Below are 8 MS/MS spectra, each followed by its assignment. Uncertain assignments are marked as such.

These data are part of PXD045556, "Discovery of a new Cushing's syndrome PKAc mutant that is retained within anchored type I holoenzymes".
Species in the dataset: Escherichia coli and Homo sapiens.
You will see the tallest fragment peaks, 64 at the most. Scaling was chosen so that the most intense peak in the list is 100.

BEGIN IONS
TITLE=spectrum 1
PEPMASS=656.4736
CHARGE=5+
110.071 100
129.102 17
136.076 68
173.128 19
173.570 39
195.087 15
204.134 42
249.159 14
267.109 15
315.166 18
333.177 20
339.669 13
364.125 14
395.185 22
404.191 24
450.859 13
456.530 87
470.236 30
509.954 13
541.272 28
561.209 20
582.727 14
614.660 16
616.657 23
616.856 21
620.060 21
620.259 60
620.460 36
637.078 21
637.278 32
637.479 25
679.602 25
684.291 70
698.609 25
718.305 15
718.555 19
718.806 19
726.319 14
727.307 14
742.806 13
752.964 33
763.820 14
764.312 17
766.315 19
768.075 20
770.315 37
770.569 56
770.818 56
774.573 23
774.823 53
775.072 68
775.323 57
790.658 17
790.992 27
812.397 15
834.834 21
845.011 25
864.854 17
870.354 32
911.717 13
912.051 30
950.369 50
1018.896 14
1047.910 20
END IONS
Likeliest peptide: LTNHS(ph)LYLYGHC(cam)AEGDC(cam)REDEHAHEGK
Probability correct: 70%
Runners-up: LT(ph)NHSLYLYGHC(cam)AEGDC(cam)REDEHAHEGK [25%]
The fragments leave the site open.
Ions assigned for the first candidate:
mz,ion
110.071,imm(H)
456.530,y11+++
684.291,y11++
136.076,imm(Y)
950.369,y16++
204.134,y2
752.964,y19+++
470.236,y4
541.272,y5
790.992,y20+++ isotope
698.609,y18+++
679.602,y17+++
845.011,y21+++
404.191,y7++
395.185,y7-H2O++
834.834,y14++
561.209,int. DC(cam)RE
333.177,y3
315.166,y3-H2O
129.102,y1-H2O
790.658,y20+++
195.087,int. GH
267.109,int. EH
1018.896,y17++
339.669,y6++

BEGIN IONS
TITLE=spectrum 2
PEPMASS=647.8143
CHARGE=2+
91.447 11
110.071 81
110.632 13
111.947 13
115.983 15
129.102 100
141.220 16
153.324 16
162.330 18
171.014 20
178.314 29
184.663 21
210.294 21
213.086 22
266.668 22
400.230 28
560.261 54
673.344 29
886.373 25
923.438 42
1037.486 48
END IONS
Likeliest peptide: EKNSYIC(cam)PQR
Probability correct: 99%
Runners-up: none close
Ions assigned:
mz,ion
560.261,y4
1037.486,y8
923.438,y7
673.344,y5
400.230,y3

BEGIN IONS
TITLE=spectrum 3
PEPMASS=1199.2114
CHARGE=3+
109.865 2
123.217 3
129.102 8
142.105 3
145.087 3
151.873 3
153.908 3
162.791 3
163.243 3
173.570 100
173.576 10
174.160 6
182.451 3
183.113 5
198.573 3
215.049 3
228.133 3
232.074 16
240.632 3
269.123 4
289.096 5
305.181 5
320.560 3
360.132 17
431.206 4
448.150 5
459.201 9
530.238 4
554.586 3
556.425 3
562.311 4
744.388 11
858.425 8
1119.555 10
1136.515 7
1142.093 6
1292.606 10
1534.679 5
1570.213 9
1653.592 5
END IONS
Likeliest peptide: unidentified

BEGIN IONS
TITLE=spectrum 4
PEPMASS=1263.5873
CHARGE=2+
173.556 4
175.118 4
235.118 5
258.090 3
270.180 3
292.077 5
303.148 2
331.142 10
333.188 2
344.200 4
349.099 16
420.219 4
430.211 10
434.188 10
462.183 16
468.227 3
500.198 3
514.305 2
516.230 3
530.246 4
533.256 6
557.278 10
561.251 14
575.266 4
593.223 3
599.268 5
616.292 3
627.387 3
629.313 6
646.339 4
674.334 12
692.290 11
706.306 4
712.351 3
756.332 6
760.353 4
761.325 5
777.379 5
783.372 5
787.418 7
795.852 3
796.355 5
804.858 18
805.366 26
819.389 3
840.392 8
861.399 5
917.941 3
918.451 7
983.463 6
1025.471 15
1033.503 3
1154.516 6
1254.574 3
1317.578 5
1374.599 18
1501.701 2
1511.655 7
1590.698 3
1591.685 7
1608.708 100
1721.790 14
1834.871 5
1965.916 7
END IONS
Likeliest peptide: MC(cam)GLVMLLPHGYEGQGPEHSSAR
Probability correct: 99%
Runners-up: none close
Ions assigned:
mz,ion
1608.708,y15
805.366,b7
804.858,y15++
1374.599,y13
462.183,b4
349.099,b3
1025.471,y10
561.251,b5
1721.790,y16
692.290,b6
557.278,y5
434.188,a4
430.211,int. C(cam)GLV
331.142,int. C(cam)GL
840.392,y8
1511.655,y14
1591.685,y15-NH3
918.451,b8
1965.916,y18
983.463,y18++
533.256,a5
1154.516,y11
756.332,y14++
1317.578,y12
777.379,a7
783.372,y7
1834.871,y17
292.077,b2
796.355,y15-H2O++ isotope
235.118,int. PH
861.399,y16++
420.219,y4
344.200,int. LVM
175.118,y1
795.852,y15-H2O++
1590.698,y15-H2O
270.180,int. GLV
917.941,y17++
1254.574,precursor-H2O++
333.188,y3
1501.701,b13

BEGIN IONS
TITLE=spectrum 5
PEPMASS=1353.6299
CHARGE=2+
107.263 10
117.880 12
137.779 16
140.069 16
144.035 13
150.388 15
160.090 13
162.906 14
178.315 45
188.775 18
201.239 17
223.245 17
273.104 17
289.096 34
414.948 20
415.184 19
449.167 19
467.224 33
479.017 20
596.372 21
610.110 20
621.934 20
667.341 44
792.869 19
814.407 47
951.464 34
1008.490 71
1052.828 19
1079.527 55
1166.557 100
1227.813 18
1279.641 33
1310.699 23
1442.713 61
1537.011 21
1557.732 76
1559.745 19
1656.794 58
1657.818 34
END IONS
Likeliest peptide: ALDDFC(cam)QSLVDYLSAGHFSIYER
Probability correct: 99%
Runners-up: none close
Ions assigned:
mz,ion
1166.557,y10
1557.732,y13
1008.490,y8
1442.713,y12
1656.794,y14
1079.527,y9
814.407,y6
667.341,y5
951.464,y7
289.096,int. C(cam)Q
1657.818,y14 isotope
467.224,y3
1279.641,y11
415.184,b4

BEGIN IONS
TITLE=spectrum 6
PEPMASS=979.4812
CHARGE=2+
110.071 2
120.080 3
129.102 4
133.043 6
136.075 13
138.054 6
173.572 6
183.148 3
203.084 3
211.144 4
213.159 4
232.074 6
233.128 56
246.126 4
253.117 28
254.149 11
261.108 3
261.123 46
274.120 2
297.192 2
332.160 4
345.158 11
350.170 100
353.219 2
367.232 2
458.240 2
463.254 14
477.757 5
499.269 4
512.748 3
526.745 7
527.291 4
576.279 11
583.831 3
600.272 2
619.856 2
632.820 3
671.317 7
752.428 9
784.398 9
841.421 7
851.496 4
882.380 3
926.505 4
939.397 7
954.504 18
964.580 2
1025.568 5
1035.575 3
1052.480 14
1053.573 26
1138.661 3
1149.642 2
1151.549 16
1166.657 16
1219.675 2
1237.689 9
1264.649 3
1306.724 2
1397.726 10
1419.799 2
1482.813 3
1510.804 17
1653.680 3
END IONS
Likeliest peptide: AMVS(ph)KGDLGLVIAC(cam)LPYA
Probability correct: 99%
Runners-up: none close
Ions assigned:
mz,ion
350.170,y3
233.128,int. PY-CO
261.123,int. PY
253.117,y2
1053.573,b11-H3PO4
954.504,b10-H3PO4
1510.804,b15-H3PO4
1151.549,b11
1166.657,b12-H3PO4
463.254,y4
1052.480,b10
136.075,imm(Y)
345.158,int. IAC(cam)
576.279,b11++
1397.726,b14-H3PO4
1237.689,b13-H3PO4
784.398,b8-H3PO4
939.397,b9
841.421,b9-H3PO4
526.745,b10++
671.317,b7-H3PO4
133.043,imm(C(cam))
232.074,int. AC(cam)
477.757,b10-H3PO4++
499.269,b5-H3PO4
527.291,b11-H3PO4++
211.144,int. LP
213.159,int. LV
246.126,int. C(cam)L-CO
332.160,y3-H2O
203.084,b2
882.380,b8
183.148,int. LP-CO
583.831,b12-H3PO4++
632.820,b12++
274.120,int. C(cam)L
458.240,int. IAC(cam)L

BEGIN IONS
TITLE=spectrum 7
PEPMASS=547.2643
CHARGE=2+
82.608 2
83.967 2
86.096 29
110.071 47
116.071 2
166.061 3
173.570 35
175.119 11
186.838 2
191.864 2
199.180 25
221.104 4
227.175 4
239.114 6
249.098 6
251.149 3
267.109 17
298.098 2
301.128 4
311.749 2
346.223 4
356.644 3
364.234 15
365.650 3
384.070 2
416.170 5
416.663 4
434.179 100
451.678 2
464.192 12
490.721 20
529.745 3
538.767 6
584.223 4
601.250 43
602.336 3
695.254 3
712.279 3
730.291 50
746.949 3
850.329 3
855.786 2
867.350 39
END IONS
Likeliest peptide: LIHEHC(cam)ER
Probability correct: 99%
Runners-up: none close
Ions assigned:
mz,ion
434.179,y6++
730.291,y5
110.071,imm(H)
601.250,y4
867.350,y6
86.096,imm(L/I)
199.180,a2
490.721,y7++
267.109,int. HE
364.234,b3
464.192,y3
175.119,y1
239.114,int. HE-CO
249.098,int. HE-H2O
346.223,b3-H2O
584.223,y4-NH3
227.175,b2
301.128,y4++
356.644,y5-H2O++
712.279,y5-H2O
251.149,int. IH
365.650,y5++
850.329,y6-NH3
298.098,int. HC(cam)

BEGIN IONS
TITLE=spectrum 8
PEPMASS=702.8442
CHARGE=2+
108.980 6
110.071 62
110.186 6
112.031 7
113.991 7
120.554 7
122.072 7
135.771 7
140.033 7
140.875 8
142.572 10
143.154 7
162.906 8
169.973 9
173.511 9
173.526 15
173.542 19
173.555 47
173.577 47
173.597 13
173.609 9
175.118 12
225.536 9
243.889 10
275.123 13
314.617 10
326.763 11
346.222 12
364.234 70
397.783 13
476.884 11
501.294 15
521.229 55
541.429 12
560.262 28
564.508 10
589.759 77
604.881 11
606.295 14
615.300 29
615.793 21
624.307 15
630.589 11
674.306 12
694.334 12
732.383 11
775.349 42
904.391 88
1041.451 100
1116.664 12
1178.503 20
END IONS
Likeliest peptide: ILHHETNPGC(cam)AR
Probability correct: 99%
Runners-up: none close
Ions assigned:
mz,ion
1041.451,y9
904.391,y8
589.759,y10++
364.234,b3
110.071,imm(H)
521.229,y9++
775.349,y7
560.262,y5
615.793,b11++
1178.503,y10
501.294,b4
275.123,int. HH
346.222,b3-H2O
674.306,y6
175.118,y1
694.334,precursor-NH3++